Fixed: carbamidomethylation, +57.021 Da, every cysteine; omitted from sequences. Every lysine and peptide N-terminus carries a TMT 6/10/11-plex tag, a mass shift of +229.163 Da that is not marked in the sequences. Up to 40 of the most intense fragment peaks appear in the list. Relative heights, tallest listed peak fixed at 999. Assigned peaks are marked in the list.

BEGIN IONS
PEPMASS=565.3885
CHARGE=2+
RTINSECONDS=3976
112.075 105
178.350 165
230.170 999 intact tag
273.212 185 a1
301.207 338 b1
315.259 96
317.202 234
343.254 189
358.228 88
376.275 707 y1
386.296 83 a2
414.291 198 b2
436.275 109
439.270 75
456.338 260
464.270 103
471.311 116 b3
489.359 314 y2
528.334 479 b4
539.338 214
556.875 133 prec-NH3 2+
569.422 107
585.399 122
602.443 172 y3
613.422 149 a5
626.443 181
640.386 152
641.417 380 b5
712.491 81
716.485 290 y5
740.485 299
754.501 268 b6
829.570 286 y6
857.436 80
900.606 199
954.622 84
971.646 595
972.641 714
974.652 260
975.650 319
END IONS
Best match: ALGGLLK (prob. 0.30) / ALGGILK (prob. 0.30) / AIGGIIK (prob. 0.30)
The I/L forms fit the peaks equally well.
Neutral mass: 1128.762 Da

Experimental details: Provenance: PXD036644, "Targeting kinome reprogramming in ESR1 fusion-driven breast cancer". Species listed for the study: Homo sapiens and Mus musculus. The sample: material: patient-derived xenograft tumor; clinical group: ER-positive breast cancer; fraction: 05. The sample was digested using trypsin. Instrument: LTQ Orbitrap; fragmentation: HCD.